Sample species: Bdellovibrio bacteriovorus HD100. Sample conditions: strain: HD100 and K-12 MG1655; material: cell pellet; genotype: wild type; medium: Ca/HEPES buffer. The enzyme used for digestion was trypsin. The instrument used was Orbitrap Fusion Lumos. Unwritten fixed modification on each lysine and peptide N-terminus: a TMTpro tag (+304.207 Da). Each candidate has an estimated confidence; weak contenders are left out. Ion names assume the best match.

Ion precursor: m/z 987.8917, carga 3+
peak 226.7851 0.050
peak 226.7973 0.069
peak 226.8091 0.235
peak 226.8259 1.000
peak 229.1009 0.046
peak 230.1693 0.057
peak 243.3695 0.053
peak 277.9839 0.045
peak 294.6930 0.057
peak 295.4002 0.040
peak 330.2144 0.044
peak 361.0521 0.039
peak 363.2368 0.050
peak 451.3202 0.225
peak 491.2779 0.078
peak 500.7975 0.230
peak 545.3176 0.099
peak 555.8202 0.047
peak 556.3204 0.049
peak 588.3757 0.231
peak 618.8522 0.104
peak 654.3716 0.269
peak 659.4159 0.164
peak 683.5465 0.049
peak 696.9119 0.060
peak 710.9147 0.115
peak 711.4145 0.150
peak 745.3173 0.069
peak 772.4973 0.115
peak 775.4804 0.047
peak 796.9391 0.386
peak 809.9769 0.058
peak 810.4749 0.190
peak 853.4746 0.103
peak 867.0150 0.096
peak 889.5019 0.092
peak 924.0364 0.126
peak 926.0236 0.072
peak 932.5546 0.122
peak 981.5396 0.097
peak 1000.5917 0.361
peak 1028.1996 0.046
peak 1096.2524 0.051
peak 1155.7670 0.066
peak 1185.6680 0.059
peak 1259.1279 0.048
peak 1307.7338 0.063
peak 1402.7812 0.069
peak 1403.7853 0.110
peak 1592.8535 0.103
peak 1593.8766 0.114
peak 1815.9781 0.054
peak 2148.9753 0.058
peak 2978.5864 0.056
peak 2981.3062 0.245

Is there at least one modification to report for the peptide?
No modifications to list.

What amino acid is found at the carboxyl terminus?
Lysine, K.

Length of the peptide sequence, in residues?
Length: 22 residues.

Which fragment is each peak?
451.3202 (y1 +K), 588.3757 (y2 +H), 294.6930 (y2^2), 659.4159 (y3 +A), 330.2144 (y3^2), 772.4973 (y4 +L), 1000.5917 (y6 +PM), 500.7975 (y6^2), 1185.6680 (y8 +GQ), 775.4804 (b4), 545.3176 (b7^2 +SNI), 618.8522 (b8^2 +F), 1307.7338 (b9 +A), 654.3716 (b9^2), 710.9147 (b10^2 +I), 1592.8535 (b12 +GD), 796.9391 (b12^2), 853.4746 (b13^2 +I), 981.5396 (b16^2 +AGQ), 556.3204 (y7-NH3^2), 1403.7853 (b10-NH3), 1815.9781 (b15-H2O), 229.1009 (PM internal), 711.4145 (b10^2+i)

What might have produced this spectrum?
RTNVSNIFAIGDIAGQPMLAHK (near certain, 99%)